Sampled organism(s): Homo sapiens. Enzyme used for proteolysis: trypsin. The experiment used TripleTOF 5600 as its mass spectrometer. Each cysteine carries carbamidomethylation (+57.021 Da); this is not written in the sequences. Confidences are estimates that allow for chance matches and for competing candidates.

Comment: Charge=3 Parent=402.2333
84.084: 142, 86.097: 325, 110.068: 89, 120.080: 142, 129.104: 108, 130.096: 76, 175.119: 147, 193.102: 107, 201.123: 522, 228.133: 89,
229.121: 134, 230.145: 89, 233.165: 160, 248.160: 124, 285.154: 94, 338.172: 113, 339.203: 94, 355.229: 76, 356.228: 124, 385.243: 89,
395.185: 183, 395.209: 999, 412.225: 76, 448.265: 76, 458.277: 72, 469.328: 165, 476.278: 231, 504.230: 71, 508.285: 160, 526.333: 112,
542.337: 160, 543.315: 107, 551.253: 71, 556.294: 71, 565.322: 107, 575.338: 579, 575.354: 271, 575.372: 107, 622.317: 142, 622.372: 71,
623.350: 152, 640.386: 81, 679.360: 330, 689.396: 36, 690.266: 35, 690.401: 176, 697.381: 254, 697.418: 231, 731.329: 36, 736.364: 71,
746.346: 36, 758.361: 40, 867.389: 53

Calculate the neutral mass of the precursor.
In daltons, 1203.678, from (m/z − 1.00728) × 3.

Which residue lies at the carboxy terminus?
R = arginine.

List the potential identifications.
1. KLNIGGGGLGYR, strong, 90%

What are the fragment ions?
imm(L/I) 86.097 | y(1) 175.119 | IGG internal 228.133 | NIG internal 285.154 | b(3)-NH3 339.203 | b(3) 356.228 | y(3) 395.209 | y(4) 508.285 | b(5) 526.333 | b(7)-H2O 622.372 | b(7)-NH3 623.350 | b(7) 640.386 | y(7) 679.360 | y(8) 736.364

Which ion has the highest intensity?
m/z 395.209 is labelled y(3), which refers to the last 3 residues (GYR), charge 1+.

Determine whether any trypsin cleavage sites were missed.
The enzyme failed to cut after K1, giving a count of 1.

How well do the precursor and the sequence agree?
The deviation from the calculated m/z of 402.2314 is +4.7 ppm.

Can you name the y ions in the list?
y1, y3, y4, y7 and y8.